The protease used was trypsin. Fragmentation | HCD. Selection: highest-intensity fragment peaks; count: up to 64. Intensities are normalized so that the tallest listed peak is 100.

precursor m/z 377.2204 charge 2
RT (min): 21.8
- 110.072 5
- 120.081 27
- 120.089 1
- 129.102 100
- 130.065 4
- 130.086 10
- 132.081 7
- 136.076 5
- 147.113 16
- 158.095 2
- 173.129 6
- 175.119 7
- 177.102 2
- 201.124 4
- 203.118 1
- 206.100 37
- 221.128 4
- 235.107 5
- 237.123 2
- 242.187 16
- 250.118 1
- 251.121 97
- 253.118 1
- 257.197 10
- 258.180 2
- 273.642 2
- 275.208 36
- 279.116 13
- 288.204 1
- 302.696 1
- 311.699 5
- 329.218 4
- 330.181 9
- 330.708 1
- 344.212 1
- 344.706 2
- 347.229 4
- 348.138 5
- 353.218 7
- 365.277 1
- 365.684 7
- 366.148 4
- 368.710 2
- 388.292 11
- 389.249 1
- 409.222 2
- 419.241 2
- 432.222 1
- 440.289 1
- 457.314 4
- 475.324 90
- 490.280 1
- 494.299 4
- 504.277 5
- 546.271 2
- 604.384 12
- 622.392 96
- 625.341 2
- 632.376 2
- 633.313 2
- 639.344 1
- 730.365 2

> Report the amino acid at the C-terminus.
Lysine, symbol K.

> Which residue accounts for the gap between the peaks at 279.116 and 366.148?
The gap amounts to 87.032; the matching residue is serine (S) at residue mass 87.032.

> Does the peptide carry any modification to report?
Nope.

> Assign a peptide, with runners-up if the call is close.
MFSLKK
Reliability: very strong, 99%

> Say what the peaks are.
- y(1), 147.113
- y(2), 275.208
- y(3), 388.292
- y(4), 475.324
- y(5), 622.392
- y(5)++, 311.699
- b(2), 279.116
- b(3), 366.148
- y(1)-H2O, 129.102
- y(1)-NH3, 130.086
- y(2)-H2O, 257.197
- y(2)-NH3, 258.180
- y(4)-H2O, 457.314
- y(5)-H2O, 604.384
- y(5)-H2O++, 302.696
- b(3)-H2O, 348.138
- a(2), 251.121
- precursor-NH3++, 368.710
- internal SL-CO, 173.129
- internal SL, 201.124
- internal FS, 235.107
- internal LK, 242.187
- internal SLK, 329.218
- Imm-F, 120.081

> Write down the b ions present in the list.
b2 and b3.

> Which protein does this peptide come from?
RING-box protein 2 (RNF7, Q9UBF6), residues 29 to 34.

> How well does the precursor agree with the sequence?
The calculated m/z is 377.2200, so the error is +1.0 ppm.

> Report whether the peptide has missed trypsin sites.
1, namely after K5.